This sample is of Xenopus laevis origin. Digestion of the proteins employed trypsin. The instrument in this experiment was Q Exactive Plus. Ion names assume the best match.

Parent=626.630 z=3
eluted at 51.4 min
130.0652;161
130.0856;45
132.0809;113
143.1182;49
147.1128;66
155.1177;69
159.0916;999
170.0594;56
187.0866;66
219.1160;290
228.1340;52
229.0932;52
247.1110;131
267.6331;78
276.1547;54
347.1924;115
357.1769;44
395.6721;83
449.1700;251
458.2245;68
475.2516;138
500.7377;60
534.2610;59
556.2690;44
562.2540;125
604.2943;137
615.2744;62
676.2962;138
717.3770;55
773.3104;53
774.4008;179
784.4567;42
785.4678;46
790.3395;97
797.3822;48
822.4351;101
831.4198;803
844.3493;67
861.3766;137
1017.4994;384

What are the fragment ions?
147.1128 is y1; 276.1547 is y2; 347.1924 is y3; 475.2516 is y4; 604.2943 is y5; 717.3770 is y6; 774.4008 is y7; 831.4198 is y8; 1017.4994 is y9; 247.1110 is b2; 449.1700 is b4; 562.2540 is b5; 676.2962 is b6; 790.3395 is b7; 861.3766 is b8; 130.0856 is y1-17; 458.2245 is y4-17; 500.7377 is y9-17(2+); 773.3104 is b7-17; 797.3822 is b8-64; 844.3493 is b8-17; 219.1160 is a2; 534.2610 is a5; 228.1340 is internal IN; 229.0932 is internal NN; 357.1769 is internal GGLE; 159.0916 is immonium W

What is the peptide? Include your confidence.
M(+15.99)VSDINNAWGGLEQAEK
Estimated confidence: 99%

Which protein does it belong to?
Uncharacterized protein LOC431885 isoform X1 (actn1.S, A0A8J0TMH9), residues 358 to 374 (shared; other genes: 1).